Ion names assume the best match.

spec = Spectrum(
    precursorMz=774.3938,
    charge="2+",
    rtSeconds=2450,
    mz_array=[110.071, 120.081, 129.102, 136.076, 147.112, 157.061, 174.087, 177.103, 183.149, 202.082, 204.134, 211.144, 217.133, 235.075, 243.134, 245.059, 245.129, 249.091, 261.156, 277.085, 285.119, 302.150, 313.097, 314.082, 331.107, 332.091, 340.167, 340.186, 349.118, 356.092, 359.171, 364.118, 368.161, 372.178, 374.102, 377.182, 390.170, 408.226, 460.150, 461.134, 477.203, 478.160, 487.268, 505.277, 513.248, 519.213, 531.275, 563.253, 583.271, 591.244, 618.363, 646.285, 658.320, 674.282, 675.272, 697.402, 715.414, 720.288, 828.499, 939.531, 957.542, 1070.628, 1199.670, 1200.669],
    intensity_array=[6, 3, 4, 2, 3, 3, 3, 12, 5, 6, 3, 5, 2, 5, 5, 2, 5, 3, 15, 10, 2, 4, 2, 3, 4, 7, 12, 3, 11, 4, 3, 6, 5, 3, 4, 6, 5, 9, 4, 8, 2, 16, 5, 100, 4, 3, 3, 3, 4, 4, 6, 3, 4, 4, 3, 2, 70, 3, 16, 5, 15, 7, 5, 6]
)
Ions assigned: 147.11 [y1], 204.13 [y2], 261.16 [y3], 408.23 [y4], 505.28 [y5], 618.36 [y6], 715.41 [y7], 828.50 [y8], 957.54 [y9], 1070.63 [y10], 1199.67 [y11], 202.08 [b2], 349.12 [b3], 478.16 [b4], 591.24 [b5], 720.29 [b6], 129.10 [y1-H2O], 939.53 [y9-H2O], 285.12 [b3-CH4SO], 331.11 [b3-H2O], 332.09 [b3-NH3], 460.15 [b4-H2O], 461.13 [b4-NH3], 174.09 [a2], 563.25 [a5], 183.15 [IP-CO internal], 211.14 [IP internal], 217.13 [PF-CO internal], 235.08 [SM(ox) internal], 243.13 [EI internal], 245.13 [PF internal], 249.09 [M(ox)E-CO internal], 277.09 [M(ox)E internal], 302.15 [PFG internal], 340.19 [EIP internal], 359.17 [PFGG internal], 364.12 [SM(ox)E internal], 372.18 [EIE internal], 390.17 [M(ox)EI internal], 477.20 [SM(ox)EI internal], 519.21 [M(ox)EIE internal], 120.08 [Imm-F], 1200.67 [y11 iso1]
Peptide candidates:
1. NSM(ox)EIEIPLPFGGK	99%
Elemental formula: C69H110N16O22S
Calculated monoisotopic mass: 1546.7701 Da
Mass error: +1.9 ppm
Share of listed intensity explained: 81%
Bonds covered: 12 of 13
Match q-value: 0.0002
Precursor neutral mass: 1546.773 Da
Stretches of unproven order: N1-S2

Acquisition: Protein digestion was performed with trypsin. What were the spectra measured on? Q Exactive.